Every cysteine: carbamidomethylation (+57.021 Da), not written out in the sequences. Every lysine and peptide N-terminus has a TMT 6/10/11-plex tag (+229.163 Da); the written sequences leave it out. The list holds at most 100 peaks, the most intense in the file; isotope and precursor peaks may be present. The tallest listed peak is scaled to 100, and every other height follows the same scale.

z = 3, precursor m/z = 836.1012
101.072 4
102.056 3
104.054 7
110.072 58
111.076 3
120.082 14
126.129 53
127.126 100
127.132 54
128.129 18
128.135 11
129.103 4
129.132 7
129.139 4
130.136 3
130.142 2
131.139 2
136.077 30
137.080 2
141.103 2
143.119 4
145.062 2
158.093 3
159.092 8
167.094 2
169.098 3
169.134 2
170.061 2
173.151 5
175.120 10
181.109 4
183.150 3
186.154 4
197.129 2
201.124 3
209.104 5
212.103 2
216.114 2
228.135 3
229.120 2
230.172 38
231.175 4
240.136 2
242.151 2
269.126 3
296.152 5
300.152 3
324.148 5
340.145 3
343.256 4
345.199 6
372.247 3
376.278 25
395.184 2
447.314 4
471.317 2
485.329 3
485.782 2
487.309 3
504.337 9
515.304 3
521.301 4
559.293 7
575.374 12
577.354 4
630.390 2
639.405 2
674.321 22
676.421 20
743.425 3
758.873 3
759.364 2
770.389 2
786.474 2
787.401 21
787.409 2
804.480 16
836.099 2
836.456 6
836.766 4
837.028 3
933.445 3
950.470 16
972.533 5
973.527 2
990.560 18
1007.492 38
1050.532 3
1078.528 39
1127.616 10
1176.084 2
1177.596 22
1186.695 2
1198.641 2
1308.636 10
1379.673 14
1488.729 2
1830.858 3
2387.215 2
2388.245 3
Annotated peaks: imm(Q) (101.072) | imm(M) (104.054) | imm(H) (110.072) | imm(H) M+1 (111.076) | tag reporter (126.129) | tag reporter (127.126) | tag reporter (127.132) | tag reporter (128.129) | tag reporter (128.135) | tag reporter (129.132) | tag reporter (129.139) | tag reporter (130.136) | tag reporter (130.142) | tag reporter (131.139) | imm(Y) (136.077) | imm(Y) M+1 (137.080) | imm(W) (159.092) | internal AH-CO (181.109) | internal DL-CO (201.124) | internal AH (209.104) | internal GAV (228.135) | internal DL (229.120) | cleaved tag (230.172) | cleaved tag M+1 (231.175) | internal HW-CO (296.152) | internal HW (324.148) | internal MAH (340.145) | b1 (345.199) | y1 (376.278) | internal AHW (395.184) | y2-NH3 (487.309) | y2 (504.337) | b3 (559.293) | y3 (575.374) | b4 (674.321) | y4 (676.421) | b12^2+ (758.873) | y5-H2O (786.474) | b5 (787.401) | y5 (804.480) | parent^3+ (836.099) | b6 (950.470) | y6 (990.560) | b7 (1007.492) | a8 (1050.532) | b8 (1078.528) | y7 (1127.616) | b9 (1177.596) | b10 (1308.636) | b11 (1379.673) | b14 (1830.858)
Top hit: DVDDLYGAVMAHWQTAQK
Confidence in the match: 0.99
Modified residues: only the fixed ones | Formula: C106[13C]8H174N26[15N]2O33S | Mass error: +3.6 ppm | Explained intensity: 82% | Bonds covered: 16 of 17 | Organism: Cupriavidus necator | Order taken from the database: V2-D3

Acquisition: The sample under study is from Cupriavidus necator H16. Experimental condition: strain: H16; material: cells. enzyme=trypsin. The measurements were made on Q Exactive. These are deconvoluted peaks, so an ion of higher charge, the precursor included, can appear at its 1+ m/z.